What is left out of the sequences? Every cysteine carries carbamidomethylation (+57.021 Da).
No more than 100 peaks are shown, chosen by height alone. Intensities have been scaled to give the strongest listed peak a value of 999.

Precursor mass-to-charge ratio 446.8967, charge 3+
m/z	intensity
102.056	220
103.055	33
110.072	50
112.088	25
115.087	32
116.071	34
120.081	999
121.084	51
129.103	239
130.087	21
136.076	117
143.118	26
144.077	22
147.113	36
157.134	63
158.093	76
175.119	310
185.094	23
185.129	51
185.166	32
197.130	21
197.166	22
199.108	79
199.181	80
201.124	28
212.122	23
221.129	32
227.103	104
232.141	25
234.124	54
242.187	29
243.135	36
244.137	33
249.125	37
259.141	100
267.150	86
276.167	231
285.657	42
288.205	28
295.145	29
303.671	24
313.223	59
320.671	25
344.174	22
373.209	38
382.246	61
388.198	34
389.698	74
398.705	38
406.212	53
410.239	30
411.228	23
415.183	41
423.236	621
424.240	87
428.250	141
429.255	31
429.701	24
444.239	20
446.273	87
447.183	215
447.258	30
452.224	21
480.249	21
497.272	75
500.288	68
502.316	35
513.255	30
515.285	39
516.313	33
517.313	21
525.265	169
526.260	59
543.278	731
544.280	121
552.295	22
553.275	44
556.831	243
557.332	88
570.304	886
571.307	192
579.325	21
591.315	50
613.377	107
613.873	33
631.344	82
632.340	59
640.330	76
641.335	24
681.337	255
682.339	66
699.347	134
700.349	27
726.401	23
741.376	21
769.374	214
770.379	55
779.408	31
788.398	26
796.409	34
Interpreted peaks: 175.119 is y1, 276.167 is y2, 423.236 is y3, 212.122 is y3++, 570.304 is y4, 285.657 is y4++, 699.347 is y5, 398.705 is y6++, 242.187 is b2, 313.223 is b3, 428.250 is b4, 543.278 is b5, 640.330 is b6, 320.671 is b6++, 769.374 is b7, 158.093 is y1-NH3, 259.141 is y2-NH3, 406.212 is y3-NH3, 552.295 is y4-H2O, 553.275 is y4-NH3, 681.337 is y5-H2O, 389.698 is y6-H2O++, 410.239 is b4-H2O, 411.228 is b4-NH3, 525.265 is b5-H2O, 515.285 is a5, 741.376 is a7, 157.134 is int LA-CO, 185.129 is int LA, 199.108 is int PE-CO, 221.129 is int FT-CO, 227.103 is int PE, 249.125 is int FT, 267.150 is int FF-CO, 295.145 is int FF, 415.183 is int LADD, 102.056 is imm. E, 112.088 is imm. R-NH3, 120.081 is imm. F, 121.084 is imm. F 13C, 424.240 is y3 13C, 429.255 is b4 13C, 544.280 is b5 13C, 571.307 is y4 13C, 641.335 is b6 13C, 682.339 is y5-H2O 13C, 700.349 is y5 13C, 770.379 is b7 13C
Possible sequences:
#1 KLADDPEFFTR (prob. 0.99)
Modifications: none; Molecular formula: C61H91N15O19; Calculated mass: 1337.6616 Da; Error: +5.0 ppm; Share of listed intensity explained: 72%; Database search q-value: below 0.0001; Measured neutral mass: 1337.668 Da; Residues whose order the peaks leave open: K1-L2

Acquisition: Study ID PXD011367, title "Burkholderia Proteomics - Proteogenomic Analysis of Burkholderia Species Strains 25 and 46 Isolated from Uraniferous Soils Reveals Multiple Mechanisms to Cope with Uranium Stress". The sample was obtained from Burkholderia sp. H5.7(2011). Experimental condition: strain: SRS-46; genome: SAMN08567954; material: cells; treatment: uranyl nitrate; dose: 1000 µM uranium; time: 1 day; medium: 4 M medium with 0.04% yeast extract. The digesting enzyme was trypsin. The instrument used was Q Exactive.